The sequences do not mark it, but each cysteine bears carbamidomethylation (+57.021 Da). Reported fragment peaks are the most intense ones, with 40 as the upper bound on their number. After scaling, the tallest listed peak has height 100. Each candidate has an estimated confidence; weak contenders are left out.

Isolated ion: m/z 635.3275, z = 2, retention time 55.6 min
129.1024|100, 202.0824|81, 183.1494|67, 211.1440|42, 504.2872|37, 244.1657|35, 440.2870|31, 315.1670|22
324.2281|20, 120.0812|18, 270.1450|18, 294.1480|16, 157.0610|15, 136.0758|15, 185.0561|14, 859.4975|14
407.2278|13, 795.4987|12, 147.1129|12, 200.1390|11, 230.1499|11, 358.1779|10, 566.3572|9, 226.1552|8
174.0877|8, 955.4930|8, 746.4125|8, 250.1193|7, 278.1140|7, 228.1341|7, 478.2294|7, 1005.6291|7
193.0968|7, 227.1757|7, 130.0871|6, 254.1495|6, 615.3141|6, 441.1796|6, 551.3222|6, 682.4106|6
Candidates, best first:
1. SNIASINYYPK, probability 99%
Precursor error: +0.3 ppm | Stretches of unproven order: S1-N2, A4-Y8
Ions assigned: {"y1-H2O": 129.1024, "b2": 202.0824, "y2": 244.1657, "b3": 315.1670, "imm(Y)": 136.0758, "b2-NH3": 185.0561, "y3": 407.2278, "y1": 147.1129, "y2-H2O": 226.1552, "a2": 174.0877, "y8": 955.4930, "int SINY": 478.2294, "y1-NH3": 130.0871, "int NYY": 441.1796}

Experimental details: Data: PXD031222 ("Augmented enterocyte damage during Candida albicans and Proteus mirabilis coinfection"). The study's record names Candida albicans and Proteus mirabilis HI4320. Sample conditions: strain: HI4320; medium: KBM cell culture medium; treatment: none (unconditioned medium); time: 5 h. Proteolysis was carried out with trypsin. MS used: Q Exactive HF.